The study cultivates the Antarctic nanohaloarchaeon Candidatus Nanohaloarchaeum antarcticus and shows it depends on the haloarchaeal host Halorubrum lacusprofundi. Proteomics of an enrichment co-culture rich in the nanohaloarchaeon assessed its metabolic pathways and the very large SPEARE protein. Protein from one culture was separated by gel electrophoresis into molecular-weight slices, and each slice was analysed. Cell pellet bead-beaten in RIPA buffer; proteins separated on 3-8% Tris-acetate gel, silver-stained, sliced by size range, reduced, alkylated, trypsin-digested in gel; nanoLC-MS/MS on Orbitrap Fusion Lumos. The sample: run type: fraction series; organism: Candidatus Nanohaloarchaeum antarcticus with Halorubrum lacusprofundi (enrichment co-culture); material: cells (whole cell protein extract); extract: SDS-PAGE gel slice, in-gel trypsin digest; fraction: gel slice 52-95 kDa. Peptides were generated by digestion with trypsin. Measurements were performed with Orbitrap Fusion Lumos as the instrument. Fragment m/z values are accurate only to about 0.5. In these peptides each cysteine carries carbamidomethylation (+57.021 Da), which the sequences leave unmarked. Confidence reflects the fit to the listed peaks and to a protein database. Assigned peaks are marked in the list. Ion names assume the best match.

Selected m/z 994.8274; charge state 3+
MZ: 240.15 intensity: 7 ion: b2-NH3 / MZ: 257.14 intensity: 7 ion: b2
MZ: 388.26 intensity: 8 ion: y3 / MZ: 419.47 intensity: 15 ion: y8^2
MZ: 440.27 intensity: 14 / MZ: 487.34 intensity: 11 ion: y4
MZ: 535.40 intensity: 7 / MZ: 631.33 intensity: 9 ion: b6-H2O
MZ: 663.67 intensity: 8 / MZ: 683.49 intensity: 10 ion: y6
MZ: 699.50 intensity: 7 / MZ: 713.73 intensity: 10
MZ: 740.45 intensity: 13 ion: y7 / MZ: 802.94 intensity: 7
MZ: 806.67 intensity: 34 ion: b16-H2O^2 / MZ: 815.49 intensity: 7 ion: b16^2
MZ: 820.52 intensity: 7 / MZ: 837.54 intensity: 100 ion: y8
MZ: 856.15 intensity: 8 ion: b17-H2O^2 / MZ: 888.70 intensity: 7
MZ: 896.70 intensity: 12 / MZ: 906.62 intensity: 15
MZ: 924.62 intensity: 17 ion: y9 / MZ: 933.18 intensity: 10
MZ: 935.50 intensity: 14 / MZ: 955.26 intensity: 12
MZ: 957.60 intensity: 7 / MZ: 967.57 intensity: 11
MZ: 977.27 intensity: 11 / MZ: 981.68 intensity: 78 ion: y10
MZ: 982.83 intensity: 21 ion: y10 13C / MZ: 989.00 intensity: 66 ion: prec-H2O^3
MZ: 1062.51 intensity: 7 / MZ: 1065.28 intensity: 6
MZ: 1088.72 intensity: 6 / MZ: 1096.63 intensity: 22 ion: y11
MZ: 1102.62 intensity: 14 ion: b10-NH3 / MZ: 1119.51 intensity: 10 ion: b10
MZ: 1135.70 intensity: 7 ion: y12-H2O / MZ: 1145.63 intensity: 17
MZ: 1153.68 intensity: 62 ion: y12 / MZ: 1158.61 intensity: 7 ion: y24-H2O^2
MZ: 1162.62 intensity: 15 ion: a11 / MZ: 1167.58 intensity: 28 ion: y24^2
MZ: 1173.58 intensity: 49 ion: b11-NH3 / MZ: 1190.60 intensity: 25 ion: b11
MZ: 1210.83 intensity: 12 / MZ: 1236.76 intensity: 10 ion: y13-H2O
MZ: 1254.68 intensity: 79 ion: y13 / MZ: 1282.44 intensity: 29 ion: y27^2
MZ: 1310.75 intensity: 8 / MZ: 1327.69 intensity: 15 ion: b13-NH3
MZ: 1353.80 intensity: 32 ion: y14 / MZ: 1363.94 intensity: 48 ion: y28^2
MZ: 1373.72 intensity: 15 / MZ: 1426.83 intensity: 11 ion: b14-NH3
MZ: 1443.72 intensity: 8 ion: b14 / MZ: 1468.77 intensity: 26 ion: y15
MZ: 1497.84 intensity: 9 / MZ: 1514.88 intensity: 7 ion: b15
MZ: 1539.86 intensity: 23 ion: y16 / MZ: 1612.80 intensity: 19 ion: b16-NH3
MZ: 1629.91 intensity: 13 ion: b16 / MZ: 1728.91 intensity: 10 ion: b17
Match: QQYGGDTRVNAPGVADVTGDGSPGPVVVNR (near certain, 99%)
PTMs: none | Formula: C125H200N40O45 | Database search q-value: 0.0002 | Observed mass: 2981.460 Da